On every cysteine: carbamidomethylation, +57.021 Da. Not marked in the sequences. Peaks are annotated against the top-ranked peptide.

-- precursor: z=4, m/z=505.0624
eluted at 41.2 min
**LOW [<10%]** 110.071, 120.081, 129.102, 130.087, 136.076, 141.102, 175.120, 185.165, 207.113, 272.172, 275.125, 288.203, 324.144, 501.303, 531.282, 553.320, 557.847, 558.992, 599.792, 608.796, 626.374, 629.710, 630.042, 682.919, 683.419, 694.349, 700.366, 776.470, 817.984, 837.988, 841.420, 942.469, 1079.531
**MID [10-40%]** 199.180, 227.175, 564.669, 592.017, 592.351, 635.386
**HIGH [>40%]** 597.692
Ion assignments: imm H 110.071; imm F 120.081; y1 175.120; a2 199.180; b2 227.175; y2 272.172; y8 2+ 501.303; y9 2+ 557.847; y14 3+ 564.669; y15 3+ 597.692; y10 2+ 626.374; y16 3+ 635.386; y11 2+ 682.919; y11 2+ M+1 683.419; y13 2+ 817.984; y14-NH3 2+ 837.988
Best hit: ILVGNRLHLAFKRQVPR (0.99)
Formula: C92H157N31O20
Precursor neutral mass: 2016.220 Da

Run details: The sample was obtained from Homo sapiens. Protein cleavage by trypsin. Peptide fragmentation: HCD.